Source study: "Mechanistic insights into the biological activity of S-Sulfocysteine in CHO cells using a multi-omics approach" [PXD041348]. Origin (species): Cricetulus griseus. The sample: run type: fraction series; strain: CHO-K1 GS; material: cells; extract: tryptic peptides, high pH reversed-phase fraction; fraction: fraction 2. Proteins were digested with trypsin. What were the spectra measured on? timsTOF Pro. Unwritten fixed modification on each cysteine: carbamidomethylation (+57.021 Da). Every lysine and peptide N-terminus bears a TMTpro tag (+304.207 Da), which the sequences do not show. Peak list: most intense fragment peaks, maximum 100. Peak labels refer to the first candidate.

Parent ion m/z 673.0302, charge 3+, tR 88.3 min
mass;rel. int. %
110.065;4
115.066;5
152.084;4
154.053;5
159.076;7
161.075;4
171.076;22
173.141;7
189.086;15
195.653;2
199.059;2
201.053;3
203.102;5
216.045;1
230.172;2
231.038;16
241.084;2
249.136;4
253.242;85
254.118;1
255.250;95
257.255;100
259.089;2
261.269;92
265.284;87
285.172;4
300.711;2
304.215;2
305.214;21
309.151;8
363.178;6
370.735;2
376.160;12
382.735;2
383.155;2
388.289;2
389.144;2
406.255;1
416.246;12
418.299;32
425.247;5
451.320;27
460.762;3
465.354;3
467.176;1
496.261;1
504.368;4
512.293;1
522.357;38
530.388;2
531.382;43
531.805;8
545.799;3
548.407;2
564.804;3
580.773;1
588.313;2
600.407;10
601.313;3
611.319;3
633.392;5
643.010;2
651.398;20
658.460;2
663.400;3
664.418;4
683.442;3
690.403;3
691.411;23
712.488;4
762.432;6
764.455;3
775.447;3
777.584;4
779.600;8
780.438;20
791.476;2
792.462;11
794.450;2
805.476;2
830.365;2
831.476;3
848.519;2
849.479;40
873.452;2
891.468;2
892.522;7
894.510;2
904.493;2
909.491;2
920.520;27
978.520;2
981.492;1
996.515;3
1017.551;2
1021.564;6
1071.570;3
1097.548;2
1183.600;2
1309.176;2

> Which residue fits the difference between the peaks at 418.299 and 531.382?
The spacing of 113.083 matches leucine or isoleucine (L/I), whose residue mass is 113.084.

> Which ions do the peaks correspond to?
b2+ 531.382
b5+ 849.479
y2+ 522.357
b1+ 418.299
y1+ 451.320
b6+ 920.520
b3+ 691.411
whole tag 305.214
y3+ 651.398
y4+ 780.438
b4+ 792.462
a6+ 892.522
b7+ 1021.564
y4-H2O+ 762.432
y3-H2O+ 633.392
y6+ 996.515
b5-H2O+ 831.476
y5+ 909.491
y5-H2O+ 891.468

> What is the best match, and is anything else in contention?
IICTGATSEEEAK (0.99)

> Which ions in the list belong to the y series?
y1, y2, y3, y4, y5 and y6.

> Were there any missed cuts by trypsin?
None were missed.

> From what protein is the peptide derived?
TATA box-binding protein-like 1 (Tbpl1, G3IAV2), residues 66 to 78.

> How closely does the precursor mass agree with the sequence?
Against the calculated m/z of 673.0304, the error is -0.3 ppm.